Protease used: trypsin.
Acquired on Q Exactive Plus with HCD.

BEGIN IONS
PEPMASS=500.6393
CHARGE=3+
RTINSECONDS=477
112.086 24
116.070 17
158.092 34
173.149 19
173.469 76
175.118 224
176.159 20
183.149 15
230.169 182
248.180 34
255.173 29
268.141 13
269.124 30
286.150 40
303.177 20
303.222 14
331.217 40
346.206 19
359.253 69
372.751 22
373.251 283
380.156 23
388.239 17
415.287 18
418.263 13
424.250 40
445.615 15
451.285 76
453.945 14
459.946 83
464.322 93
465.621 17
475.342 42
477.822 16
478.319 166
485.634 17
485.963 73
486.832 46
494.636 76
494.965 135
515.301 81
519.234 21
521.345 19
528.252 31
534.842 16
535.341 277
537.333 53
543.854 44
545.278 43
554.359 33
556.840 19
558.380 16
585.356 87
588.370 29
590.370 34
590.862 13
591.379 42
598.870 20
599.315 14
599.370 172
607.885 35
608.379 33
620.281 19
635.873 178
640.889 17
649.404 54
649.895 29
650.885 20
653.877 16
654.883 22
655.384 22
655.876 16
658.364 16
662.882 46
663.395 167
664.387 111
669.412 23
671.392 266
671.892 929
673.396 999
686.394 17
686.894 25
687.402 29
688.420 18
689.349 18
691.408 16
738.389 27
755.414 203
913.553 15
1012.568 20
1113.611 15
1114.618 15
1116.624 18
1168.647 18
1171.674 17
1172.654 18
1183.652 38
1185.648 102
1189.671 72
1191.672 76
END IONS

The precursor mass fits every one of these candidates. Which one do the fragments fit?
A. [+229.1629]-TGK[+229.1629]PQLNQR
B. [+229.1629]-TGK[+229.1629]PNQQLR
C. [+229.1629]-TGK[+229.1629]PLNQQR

The answer is C, [+229.1629]-TGK[+229.1629]PLNQQR. In terms of matched b and y ions, the counts are 11 for A, 9 for B and 14 for C.

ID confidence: 0.99
Fragment annotation:
373.251: b3^2
535.341: b6^2
175.118: y1
755.414: y6
230.169: cleaved tag
599.370: b7^2
663.395: b8^2
478.319: b5^2
494.965: precursor-NH3^3
585.356: y8^2
494.636: precursor-H2O^3
545.278: y4
286.150: y2-NH3
331.217: b1
158.092: y1-NH3
590.370: b7-H2O^2
528.252: y4-NH3
738.389: y6-NH3
112.086: Imm-R-NH3
655.384: b8-NH3^2+i
654.883: b8-NH3^2
303.177: y2
556.840: y7^2
388.239: b2
658.364: y5
303.222: a1
590.862: b7-NH3^2